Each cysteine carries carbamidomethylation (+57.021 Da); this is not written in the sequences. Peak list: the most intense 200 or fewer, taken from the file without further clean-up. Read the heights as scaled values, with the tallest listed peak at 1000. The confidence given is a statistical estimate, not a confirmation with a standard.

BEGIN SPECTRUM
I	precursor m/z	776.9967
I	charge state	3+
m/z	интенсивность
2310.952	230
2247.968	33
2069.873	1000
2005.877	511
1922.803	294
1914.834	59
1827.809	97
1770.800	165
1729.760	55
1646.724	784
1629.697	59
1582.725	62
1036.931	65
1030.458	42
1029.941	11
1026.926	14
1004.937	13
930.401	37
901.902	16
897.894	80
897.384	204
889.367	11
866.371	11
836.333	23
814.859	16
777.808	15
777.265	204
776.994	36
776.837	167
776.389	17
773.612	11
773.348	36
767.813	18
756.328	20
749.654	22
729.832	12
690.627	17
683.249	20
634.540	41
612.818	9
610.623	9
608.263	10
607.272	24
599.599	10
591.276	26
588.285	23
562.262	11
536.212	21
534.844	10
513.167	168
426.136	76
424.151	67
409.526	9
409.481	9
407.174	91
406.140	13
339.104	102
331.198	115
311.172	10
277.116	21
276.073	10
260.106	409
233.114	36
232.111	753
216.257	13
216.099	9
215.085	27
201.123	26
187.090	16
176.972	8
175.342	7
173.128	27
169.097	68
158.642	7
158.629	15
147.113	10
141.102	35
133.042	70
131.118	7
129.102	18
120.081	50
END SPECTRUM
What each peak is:
147.113  y1
331.198  y3
607.272  y5
1646.724  y14
897.384  y15^2
1922.803  y16
2069.873  y17
690.627  y17^3
260.106  b2
407.174  b3
536.212  b4
683.249  b5
129.102  y1-H2O
1582.725  y14-CH4SO
1629.697  y14-NH3
814.859  y14-H2O^2
1729.760  y15-CH4SO
2005.877  y17-CH4SO
1026.926  y17-NH3^2
133.042  a1
232.111  a2
776.994  p^3
277.116  internal FE
406.140  internal FEM(ox)-H2O
424.151  internal FEM(ox)
120.081  imm F
233.114  a2 M+1
897.894  y15^2 M+1
Likeliest peptide: CVFEM(ox)PNENDKLNDM(ox)EPSK (confidence 90%)
PTMs: oxidation on M5 and oxidation on M15
Elemental formula: C95H149N25O37S3
Explained intensity: 69%
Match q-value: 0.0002
Protein's organism: Homo sapiens
Observed mass: 2327.968 Da
Residues whose order the peaks leave open: C1-V2, P6-D14, M15-E16, P17-S18

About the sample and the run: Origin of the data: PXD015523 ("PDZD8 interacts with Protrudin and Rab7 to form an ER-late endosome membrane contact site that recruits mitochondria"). This sample is of Homo sapiens origin. The sample: strain: HCT116; material: cells; treatment: DSP crosslinking; extract: immunoprecipitation, on-bead tryptic digest. Proteins were digested with trypsin. The experiment used Q Exactive Plus as its mass spectrometer. Multiply charged fragments may be listed at their singly charged m/z, since the data were charge-deconvoluted.